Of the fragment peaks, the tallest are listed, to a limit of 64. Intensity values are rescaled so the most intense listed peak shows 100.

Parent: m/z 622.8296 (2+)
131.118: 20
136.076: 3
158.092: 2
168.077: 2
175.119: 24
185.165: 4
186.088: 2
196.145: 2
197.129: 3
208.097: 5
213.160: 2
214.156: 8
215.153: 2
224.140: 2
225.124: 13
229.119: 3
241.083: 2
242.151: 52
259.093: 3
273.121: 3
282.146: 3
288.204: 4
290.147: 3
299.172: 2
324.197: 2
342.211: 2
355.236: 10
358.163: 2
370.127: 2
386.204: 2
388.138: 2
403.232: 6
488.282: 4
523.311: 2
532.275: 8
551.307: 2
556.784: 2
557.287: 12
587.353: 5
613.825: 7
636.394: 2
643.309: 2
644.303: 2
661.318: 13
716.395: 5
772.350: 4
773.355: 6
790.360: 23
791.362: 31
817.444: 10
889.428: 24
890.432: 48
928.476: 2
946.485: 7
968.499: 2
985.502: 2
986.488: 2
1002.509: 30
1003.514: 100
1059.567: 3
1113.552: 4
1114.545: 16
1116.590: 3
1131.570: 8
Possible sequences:
#1 QGLETEVAELR [90%]
Precursor mass error: +3.1 ppm; Intensity explained: 15%; Protein: Lamin-B2 (Lmnb2, P21619)
What each peak is: 175.119 is y1 | 288.204 is y2 | 488.282 is y4 | 587.353 is y5 | 716.395 is y6 | 817.444 is y7 | 946.485 is y8 | 1059.567 is y9 | 1116.590 is y10 | 186.088 is b2 | 299.172 is b3 | 928.476 is y8-H2O | 168.077 is b2-H2O | 282.146 is b3-NH3 | 158.092 is a2 | 613.825 is prec-H2O^2
Further peaks fit a co-eluting peptide: IQLVEEELDR, charge 2, m/z 622.33; its peaks: 242.151 is b2 | 290.147 is y2 | 355.236 is b3 | 403.232 is y3 | 532.275 is y4 | 661.318 is y5 | 790.360 is y6 | 889.428 is y7 | 1002.509 is y8

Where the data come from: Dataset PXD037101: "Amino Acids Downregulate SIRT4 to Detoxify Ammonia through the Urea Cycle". Material from Mus musculus was analysed. Sample details: material: liver; extract: carbamyl-lysine peptide immunoenrichment. Digestion: trypsin. Fragmentation was carried out by HCD, with Orbitrap Fusion Lumos as the instrument.